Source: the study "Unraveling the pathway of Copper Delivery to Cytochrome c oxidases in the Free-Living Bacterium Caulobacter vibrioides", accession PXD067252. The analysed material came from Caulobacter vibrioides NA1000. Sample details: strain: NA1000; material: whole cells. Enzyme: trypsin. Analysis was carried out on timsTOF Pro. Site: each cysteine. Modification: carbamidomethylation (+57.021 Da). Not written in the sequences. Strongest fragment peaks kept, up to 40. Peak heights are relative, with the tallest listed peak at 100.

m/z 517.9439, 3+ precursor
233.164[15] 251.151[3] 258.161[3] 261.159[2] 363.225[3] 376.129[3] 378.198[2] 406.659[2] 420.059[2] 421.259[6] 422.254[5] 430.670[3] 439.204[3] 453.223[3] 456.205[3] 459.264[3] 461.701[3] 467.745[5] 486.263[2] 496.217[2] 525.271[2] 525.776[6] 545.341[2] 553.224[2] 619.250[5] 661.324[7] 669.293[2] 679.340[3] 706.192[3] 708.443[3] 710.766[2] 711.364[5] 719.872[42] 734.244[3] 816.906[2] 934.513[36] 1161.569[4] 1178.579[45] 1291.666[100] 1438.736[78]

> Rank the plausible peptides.
  IFIEDVREEFVR, probability 99%

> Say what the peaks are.
233.164 [a2+] | 261.159 [b2+] | 421.259 [y3+] | 525.271 [y8++] | 661.324 [y5-H2O+] | 679.340 [y5+] | 711.364 [y11-NH3++] | 719.872 [y11++] | 934.513 [y7+] | 1161.569 [y9-NH3+] | 1178.579 [y9+] | 1291.666 [y10+] | 1438.736 [y11+]

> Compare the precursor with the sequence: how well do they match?
The calculated m/z equals 517.9437; accordingly, the error equals +0.4 ppm.